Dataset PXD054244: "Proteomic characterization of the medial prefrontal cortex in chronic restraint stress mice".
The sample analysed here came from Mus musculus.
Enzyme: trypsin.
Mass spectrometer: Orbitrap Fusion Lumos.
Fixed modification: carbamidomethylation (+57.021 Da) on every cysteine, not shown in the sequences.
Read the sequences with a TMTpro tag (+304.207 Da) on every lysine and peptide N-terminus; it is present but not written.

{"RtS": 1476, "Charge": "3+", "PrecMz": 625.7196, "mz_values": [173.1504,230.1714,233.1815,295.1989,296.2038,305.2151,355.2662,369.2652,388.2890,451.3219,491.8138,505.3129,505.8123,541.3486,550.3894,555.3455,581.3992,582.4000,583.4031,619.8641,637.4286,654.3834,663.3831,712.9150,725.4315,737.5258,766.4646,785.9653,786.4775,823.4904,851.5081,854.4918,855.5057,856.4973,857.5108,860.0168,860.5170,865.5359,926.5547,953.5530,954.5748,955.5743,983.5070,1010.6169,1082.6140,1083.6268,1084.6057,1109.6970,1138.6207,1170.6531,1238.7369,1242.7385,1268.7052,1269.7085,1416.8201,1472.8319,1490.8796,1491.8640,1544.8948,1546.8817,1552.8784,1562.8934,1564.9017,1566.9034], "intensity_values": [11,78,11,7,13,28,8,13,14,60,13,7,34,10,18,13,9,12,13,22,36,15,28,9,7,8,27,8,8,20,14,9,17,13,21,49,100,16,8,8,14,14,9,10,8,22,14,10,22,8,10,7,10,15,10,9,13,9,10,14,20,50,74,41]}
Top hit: KGSEVESVK (confidence 99%)
Mods: only the fixed ones | Formula: C64[13C]21H146N14[15N]6O25 | Intensity explained: 31% | Cleavages seen: 6 of 8 | Stretches of unproven order: G2-E4
Identified fragments: 305.2151 is whole tag, 369.2652 is b1++, 451.3219 is y1, 505.8123 is b4++, 550.3894 is y2, 555.3455 is b5++, 619.8641 is b6++, 637.4286 is y3, 654.3834 is b7-H2O++, 663.3831 is b7++, 712.9150 is b8++, 737.5258 is b1, 766.4646 is y4, 865.5359 is y5, 1010.6169 is b4, 1109.6970 is b5, 1138.6207 is y8, 1238.7369 is b6